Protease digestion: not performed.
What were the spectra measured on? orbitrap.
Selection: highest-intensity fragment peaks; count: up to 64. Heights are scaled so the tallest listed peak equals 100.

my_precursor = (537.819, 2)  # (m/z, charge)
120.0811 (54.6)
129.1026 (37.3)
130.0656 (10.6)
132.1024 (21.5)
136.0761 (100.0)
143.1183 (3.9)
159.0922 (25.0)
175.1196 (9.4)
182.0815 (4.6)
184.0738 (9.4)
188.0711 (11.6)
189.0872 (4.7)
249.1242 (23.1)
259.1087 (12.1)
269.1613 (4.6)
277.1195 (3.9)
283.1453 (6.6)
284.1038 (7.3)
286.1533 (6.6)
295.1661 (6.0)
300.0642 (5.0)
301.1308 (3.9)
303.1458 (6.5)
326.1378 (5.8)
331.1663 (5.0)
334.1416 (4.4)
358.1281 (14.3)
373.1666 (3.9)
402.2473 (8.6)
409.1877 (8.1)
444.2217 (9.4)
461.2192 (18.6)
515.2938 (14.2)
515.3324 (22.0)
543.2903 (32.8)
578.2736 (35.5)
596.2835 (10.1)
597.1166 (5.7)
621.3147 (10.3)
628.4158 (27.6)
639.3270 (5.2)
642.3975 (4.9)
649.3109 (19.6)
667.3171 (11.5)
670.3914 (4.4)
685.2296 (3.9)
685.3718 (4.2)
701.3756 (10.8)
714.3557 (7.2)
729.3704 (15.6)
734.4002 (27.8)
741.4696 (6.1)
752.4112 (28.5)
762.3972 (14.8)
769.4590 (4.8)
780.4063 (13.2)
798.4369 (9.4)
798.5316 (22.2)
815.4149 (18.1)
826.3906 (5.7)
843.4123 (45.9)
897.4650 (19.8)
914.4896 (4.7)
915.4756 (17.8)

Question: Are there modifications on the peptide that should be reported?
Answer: Nope.

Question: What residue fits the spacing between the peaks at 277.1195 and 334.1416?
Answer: Observed 57.0221, residue mass 57.0215, matched to glycine (G).

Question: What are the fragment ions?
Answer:
| m/z | ion |
|---|---|
| 175.1196 | y1 |
| 402.2473 | y3 |
| 515.3324 | y4 |
| 628.4158 | y5 |
| 277.1195 | b2 |
| 334.1416 | b3 |
| 286.1533 | y2-NH3 |
| 259.1087 | b2-H2O |
| 249.1242 | a2 |
| 120.0811 | Imm-F |

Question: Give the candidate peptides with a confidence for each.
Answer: EFGLILVQR 99%

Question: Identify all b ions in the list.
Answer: b2 and b3.